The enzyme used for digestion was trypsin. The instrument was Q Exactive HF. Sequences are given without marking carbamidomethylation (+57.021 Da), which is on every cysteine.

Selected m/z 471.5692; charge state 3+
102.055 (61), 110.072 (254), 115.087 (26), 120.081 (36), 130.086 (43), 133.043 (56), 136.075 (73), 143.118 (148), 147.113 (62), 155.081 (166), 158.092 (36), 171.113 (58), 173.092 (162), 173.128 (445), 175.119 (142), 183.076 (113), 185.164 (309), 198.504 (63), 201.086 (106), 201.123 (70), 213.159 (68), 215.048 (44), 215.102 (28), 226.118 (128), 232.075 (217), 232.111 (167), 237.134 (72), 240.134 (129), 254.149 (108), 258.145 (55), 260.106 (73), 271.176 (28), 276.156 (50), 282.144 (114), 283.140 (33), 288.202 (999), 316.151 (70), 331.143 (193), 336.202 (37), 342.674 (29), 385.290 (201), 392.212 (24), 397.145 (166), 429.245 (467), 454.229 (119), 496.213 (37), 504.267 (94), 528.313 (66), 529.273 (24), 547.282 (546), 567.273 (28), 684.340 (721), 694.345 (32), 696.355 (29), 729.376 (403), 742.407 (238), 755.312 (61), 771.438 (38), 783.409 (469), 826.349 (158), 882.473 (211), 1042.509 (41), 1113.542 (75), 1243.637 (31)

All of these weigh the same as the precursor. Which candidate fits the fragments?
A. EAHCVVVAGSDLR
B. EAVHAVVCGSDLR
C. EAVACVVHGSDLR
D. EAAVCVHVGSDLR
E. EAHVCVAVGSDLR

EAVACVVHGSDLR, choice C. b and y ion matches: 4 for A, 5 for B, 11 for C, 8 for D and 4 for E.

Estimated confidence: almost certain, 99%
Peak annotations: [(102.055, "a1"), (110.072, "immonium H"), (133.043, "immonium C(cam)"), (143.118, "internal-AV-CO"), (158.092, "y1-NH3"), (171.113, "internal-AV"), (173.092, "a2"), (175.119, "y1"), (183.076, "b2-H2O"), (201.086, "b2"), (232.075, "internal-AC"), (232.111, "internal-CV-CO"), (237.134, "internal-VH"), (260.106, "internal-CV"), (271.176, "y2-NH3"), (282.144, "b3-H2O"), (288.202, "y2"), (331.143, "internal-VAC"), (336.202, "internal-VVH"), (342.674, "y6++"), (392.212, "y7++"), (397.145, "internal-HGSD"), (529.273, "y5-H2O"), (547.282, "y5"), (684.340, "y6"), (783.409, "y7"), (882.473, "y8"), (1042.509, "y9"), (1113.542, "y10")]
Probably co-isolated: SIDVVPGQK, 2+, precursor 471.77. Ions: y1 147.113, b2 201.123, b3 316.151, y4 429.245, y5 528.313, y7 742.407